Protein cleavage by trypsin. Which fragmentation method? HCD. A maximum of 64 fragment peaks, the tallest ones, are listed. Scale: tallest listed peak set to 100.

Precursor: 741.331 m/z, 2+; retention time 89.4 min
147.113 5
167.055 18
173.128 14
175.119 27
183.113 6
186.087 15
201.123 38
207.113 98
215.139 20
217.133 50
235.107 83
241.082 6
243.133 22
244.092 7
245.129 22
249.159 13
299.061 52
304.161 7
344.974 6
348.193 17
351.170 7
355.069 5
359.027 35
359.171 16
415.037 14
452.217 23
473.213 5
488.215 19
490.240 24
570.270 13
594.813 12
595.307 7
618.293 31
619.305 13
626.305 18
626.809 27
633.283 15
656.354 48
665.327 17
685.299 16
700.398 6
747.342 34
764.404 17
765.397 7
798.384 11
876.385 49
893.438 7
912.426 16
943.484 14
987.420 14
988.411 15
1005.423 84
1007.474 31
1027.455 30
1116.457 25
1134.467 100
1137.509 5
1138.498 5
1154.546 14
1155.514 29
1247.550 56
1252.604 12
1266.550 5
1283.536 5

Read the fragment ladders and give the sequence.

The neutral mass calculated from the precursor m/z 741.331 and charge 2+ is 1480.647 Da.

y series read C-terminus first; origin at water plus a proton (19.018):
y1 175.119: +156.101 = R
y2 304.161: +129.042 = E
y3 490.240: +186.079 = W
y4 618.293: +128.053 = Q
y5 747.342: +129.049 = E
y6 876.385: +129.043 = E
y7 1005.423: +129.038 = E
y8 1134.467: +129.044 = E
y9 1247.550: +113.083 = L/I
Remaining mass between the last y ion and MH+: 234.10 = a gap that fits A + Y, or F + S, or H + P (order open)

b series from the N-terminal end, starting value H+ (1.007):
b2 235.107: +234.100 = a gap that fits A + Y, or F + S, or H + P (order open)
b3 348.193: +113.086 = L/I

What the steps support is (234.100 Da)LEEEEQWER; they leave the rest open. Each L may be isoleucine.

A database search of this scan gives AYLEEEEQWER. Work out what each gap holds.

234.100 Da is AY, whose residues add up to 234.100.
The whole peptide comes to 1480.647 Da, against 1480.647 measured.

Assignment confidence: 99%
Fragment ions:
y(1): 175.119
a(2): 207.113
internal LE-CO: 215.139
b(2): 235.107
internal LE: 243.133
y(2): 304.161
b(3): 348.193
y(3)-NH3: 473.213
y(3): 490.240
y(4): 618.293
y(5): 747.342
y(6): 876.385
y(7)-H2O: 987.420
y(7)-NH3: 988.411
y(7): 1005.423
y(8)-H2O: 1116.457
y(8): 1134.467
y(9): 1247.550
Probably mixed in: EVPFNEVNVTM[Oxidation]GK [z=2] - y(1) 147.113, y(3) 351.170, y(4) 452.217, y(6) 665.327, y(8) 893.438, y(9) 1007.474, y(10) 1154.546